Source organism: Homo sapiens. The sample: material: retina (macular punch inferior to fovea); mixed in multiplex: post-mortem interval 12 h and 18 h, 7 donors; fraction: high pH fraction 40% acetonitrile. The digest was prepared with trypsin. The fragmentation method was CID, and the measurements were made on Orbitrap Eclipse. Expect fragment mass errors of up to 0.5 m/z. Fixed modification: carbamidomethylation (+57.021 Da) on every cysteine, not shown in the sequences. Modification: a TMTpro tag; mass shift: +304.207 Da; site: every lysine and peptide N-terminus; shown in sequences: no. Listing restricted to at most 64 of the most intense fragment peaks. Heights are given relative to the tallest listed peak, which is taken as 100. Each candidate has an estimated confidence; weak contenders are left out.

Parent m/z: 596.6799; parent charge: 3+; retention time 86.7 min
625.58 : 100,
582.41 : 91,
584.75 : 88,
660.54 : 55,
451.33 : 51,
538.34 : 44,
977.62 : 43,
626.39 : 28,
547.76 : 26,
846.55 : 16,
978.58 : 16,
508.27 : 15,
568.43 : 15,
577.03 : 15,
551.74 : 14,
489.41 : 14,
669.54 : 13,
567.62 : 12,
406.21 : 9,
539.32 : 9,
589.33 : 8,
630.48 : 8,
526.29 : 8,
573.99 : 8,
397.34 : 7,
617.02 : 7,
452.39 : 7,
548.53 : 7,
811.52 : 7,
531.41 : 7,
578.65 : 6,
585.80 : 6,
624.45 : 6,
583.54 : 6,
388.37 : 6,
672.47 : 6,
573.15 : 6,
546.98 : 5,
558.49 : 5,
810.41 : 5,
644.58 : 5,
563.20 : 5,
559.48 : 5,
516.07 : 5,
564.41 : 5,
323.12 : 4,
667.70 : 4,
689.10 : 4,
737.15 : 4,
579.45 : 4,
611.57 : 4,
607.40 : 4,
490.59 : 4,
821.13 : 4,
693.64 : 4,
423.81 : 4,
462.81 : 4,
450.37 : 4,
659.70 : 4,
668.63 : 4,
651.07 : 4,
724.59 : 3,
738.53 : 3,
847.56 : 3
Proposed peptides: {"LLLSDMWSSK": "high"}
Modifications: only the fixed ones
Chemical formula: C69[13C]14H136N14[15N]4O22S
Monoisotopic mass: 1787.0148 Da
Error: +1.7 ppm
Explained intensity: 55%
Bond coverage: 7 of 9
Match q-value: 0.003
Organism: Homo sapiens
Observed mass: 1787.018 Da
Order taken from the database: L1-L2, S4-D5
Peak labels:
451.33 y1+
538.34 y2+
811.52 y4+
406.21 y4++
531.41 b2+
644.58 b3+
846.55 b5+
423.81 b5++
977.62 b6+
489.41 b6++
582.41 b7++
669.54 b9++
607.40 y3-H2O+
660.54 b9-H2O++
625.58 y3+ or b8++
452.39 y1+ 13C
539.32 y2+ 13C
847.56 b5+ 13C
978.58 b6+ 13C